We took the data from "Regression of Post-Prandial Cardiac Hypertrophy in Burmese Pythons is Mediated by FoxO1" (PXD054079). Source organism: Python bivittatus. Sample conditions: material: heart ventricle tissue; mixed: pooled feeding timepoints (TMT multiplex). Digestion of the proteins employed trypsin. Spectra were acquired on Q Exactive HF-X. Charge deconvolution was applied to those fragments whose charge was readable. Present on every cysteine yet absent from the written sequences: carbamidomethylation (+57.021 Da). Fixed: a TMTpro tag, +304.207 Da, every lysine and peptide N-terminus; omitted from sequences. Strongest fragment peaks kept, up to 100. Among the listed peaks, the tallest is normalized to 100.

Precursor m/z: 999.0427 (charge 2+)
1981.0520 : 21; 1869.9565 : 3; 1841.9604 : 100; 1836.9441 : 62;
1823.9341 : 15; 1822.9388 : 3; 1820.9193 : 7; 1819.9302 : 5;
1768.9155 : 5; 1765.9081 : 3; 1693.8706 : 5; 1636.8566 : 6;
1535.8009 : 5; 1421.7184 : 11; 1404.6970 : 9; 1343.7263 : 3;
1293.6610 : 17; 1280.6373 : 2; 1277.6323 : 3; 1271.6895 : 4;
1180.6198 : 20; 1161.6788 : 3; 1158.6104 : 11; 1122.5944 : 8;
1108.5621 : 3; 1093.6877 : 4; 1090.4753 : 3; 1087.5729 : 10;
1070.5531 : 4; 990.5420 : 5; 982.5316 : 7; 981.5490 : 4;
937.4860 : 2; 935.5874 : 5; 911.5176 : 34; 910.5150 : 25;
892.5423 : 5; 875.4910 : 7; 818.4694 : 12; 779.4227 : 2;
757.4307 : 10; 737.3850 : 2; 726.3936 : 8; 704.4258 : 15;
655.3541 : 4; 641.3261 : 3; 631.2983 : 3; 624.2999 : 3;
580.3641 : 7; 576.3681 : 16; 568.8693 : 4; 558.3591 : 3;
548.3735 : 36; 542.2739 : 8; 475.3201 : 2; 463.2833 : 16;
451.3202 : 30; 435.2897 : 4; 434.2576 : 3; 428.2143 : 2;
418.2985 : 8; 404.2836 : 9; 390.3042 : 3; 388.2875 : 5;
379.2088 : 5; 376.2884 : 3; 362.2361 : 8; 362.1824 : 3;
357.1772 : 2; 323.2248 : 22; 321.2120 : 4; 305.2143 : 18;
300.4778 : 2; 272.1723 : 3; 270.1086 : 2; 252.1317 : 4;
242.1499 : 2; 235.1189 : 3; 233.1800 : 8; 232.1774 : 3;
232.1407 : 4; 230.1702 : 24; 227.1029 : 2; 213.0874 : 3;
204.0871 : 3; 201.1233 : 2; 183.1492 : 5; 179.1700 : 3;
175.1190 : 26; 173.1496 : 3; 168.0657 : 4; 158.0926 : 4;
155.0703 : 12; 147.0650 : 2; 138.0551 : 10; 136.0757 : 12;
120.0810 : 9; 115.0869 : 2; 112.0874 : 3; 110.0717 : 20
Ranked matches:
- GTIQNGPDAIALYFGR 99%
Modified residues: only the fixed ones; Monoisotopic mass: 1996.0703 Da; Bonds covered: 14 of 15; From protein: Uncharacterized protein LOC103056377 (LOC103056377, A0A9F2KUH8); Position in protein: 117-132; Protein's organism: Python bivittatus; Order not shown by the fragments: P7-D8
Assignments:
ion	m/z
y1	175.1190
y2	232.1407
y3	379.2088
y4	542.2739
y5	655.3541
y6	726.3936
y8	910.5150
y10	1122.5944
y12	1293.6610
y13	1421.7184
b1	362.2361
b2	463.2833
b3	576.3681
b4	704.4258
b5	818.4694
b6	875.4910
b8	1087.5729
b9	1158.6104
b10	1271.6895
y1-NH3	158.0926
y3-NH3	362.1824
y13-NH3	1404.6970
b3-H2O	558.3591
b8-NH3	1070.5531
a2	435.2897
a3	548.3735
internal GPD	270.1086
imm R-NH3	112.0874
imm F	120.0810
imm Y	136.0757
whole tag	305.2143